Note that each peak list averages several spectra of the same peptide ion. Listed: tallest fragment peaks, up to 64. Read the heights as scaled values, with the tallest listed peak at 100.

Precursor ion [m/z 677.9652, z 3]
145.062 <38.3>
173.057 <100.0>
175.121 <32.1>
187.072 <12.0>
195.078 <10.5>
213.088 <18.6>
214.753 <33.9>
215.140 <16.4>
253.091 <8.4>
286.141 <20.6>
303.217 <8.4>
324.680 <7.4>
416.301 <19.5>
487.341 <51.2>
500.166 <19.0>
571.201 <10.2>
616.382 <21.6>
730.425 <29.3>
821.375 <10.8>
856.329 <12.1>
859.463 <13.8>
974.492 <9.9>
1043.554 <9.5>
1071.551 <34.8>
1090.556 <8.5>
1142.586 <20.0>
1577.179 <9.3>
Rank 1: [Succinyl]-ELGEMDDAPDENEALKR
Probability correct: 99%
Close rivals: none close
PTMs: succinylation on the N-terminus; Formula: C82H130N22O36S; Theoretical neutral mass: 2030.8739 Da; Intensity explained: 46%; Backbone bonds with an ion: 10 of 16; Organism: Escherichia coli
Interpreted peaks: 175.121 = y_1 | 303.217 = y_2 | 416.301 = y_3 | 487.341 = y_4 | 616.382 = y_5 | 730.425 = y_6 | 859.463 = y_7 | 974.492 = y_8 | 1071.551 = y_9 | 1142.586 = y_10 | 187.072 = int. GE | 213.088 = int. PD

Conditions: organism=Escherichia coli. Precursors were fragmented using HCD.